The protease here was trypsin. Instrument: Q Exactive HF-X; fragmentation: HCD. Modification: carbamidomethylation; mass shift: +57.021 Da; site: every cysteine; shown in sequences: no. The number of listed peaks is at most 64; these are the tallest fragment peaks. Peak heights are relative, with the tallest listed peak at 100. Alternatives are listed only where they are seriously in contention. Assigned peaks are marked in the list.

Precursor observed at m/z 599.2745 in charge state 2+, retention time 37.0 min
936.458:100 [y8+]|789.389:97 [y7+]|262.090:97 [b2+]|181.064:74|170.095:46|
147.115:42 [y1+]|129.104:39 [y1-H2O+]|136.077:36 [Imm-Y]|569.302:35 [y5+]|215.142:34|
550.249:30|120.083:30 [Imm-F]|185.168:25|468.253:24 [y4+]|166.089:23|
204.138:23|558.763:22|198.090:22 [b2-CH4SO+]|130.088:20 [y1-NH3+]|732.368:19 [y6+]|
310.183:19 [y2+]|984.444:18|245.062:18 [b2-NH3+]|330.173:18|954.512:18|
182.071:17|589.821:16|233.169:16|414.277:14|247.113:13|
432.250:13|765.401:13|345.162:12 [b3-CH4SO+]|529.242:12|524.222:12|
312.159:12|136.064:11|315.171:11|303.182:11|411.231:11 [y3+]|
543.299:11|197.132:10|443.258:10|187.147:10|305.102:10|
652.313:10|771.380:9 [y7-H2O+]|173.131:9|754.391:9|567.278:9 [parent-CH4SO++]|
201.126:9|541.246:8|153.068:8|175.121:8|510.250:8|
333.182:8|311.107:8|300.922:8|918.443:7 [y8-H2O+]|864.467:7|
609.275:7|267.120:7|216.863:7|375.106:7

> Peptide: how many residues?
A total of 10 residues.

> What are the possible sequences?
NM(+15.99)FGYTGTYK [very strong, 99%]

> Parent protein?
Purine nucleoside phosphorylase DeoD-type (deoD, A0A1D2K8X1, Brochothrix thermosphacta), residues 44 to 53.